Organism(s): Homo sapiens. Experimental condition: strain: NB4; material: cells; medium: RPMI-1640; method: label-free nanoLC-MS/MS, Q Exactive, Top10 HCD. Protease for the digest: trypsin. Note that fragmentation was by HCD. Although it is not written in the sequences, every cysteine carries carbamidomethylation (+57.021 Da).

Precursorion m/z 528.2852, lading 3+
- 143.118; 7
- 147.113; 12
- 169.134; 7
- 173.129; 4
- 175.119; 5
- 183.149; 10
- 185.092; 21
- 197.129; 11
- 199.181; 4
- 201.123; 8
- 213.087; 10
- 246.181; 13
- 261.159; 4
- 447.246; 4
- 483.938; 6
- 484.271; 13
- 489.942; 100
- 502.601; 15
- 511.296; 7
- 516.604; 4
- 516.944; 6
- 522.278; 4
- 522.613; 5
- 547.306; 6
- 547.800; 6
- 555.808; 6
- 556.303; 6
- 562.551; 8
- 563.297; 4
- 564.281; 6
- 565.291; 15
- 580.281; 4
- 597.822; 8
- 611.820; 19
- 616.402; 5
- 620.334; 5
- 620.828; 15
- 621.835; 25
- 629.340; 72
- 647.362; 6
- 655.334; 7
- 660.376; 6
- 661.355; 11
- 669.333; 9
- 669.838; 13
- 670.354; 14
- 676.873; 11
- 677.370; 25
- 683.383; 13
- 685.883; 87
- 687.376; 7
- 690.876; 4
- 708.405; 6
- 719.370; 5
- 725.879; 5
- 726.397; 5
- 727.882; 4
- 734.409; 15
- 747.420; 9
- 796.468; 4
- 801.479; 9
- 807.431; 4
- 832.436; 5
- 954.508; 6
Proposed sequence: DPLFRFFEREVK
Conf.: very strong
Elemental formula: C75H111N19O19; Theoretical neutral mass: 1581.8304 Da; Error: +2.2 ppm; Backbone bonds with an ion: 8 of 11; Protein match: Cytoplasmic dynein 1 heavy chain 1 (DYNC1H1, Q14204); Taxon: Homo sapiens; Neutral mass: 1581.834 Da; Order not shown by the fragments: L3-F4, E8-E10
Ions assigned: 489.94 y11+++, 685.88 y10++, 629.34 b5, 677.37 y10-NH3++, 185.09 a2, 620.83 y9-NH3++, 734.41 y11++, 669.84 b10++ isotope, 246.18 y2, 147.11 y1, 676.87 y10-H2O++, 213.09 b2, 669.33 b10++, 954.51 y7, 555.81 y8++, 660.38 y5, 522.61 prec-NH3+++, 620.33 y9-H2O++, 807.43 y6, 522.28 prec-H2O+++, 261.16 int. LF